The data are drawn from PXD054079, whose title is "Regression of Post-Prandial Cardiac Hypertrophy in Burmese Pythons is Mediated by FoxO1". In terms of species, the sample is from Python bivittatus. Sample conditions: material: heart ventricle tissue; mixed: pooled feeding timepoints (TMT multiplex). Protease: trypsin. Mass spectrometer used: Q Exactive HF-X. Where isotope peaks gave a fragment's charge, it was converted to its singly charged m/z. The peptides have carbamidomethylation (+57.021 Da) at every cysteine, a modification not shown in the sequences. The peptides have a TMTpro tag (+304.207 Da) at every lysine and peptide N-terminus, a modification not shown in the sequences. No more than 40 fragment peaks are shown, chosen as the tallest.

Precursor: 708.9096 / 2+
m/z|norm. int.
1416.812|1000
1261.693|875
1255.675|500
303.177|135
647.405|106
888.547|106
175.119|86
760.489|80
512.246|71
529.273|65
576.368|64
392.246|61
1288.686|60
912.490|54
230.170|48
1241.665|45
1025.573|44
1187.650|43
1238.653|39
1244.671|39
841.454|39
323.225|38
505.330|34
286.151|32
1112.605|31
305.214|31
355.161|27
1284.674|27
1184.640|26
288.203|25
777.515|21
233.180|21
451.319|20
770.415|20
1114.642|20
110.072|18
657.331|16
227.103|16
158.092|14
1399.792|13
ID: SLAALQPEQR
Est. probability: 99%
Other candidates: none in contention
Mods: only the fixed ones | Molecular formula: C55[13C]7H106N16[15N]2O19 | Matched intensity: 52% | Taxon: Python bivittatus | Measured neutral mass: 1415.805 Da | Order not fixed by the main ion series: P7-E8
Identified fragments:
y1-NH3: 158.09
y1: 175.12
y2-NH3: 286.15
y2: 303.18
intact tag: 305.21
QPE internal: 355.16
b1: 392.25
b2: 505.33
y4-NH3: 512.25
y4: 529.27
b3: 576.37
b4: 647.41
y5: 657.33
b5: 760.49
y6: 770.42
y7: 841.45
b6: 888.55
y8: 912.49
y9: 1025.57
b8: 1114.64
prec: 1416.81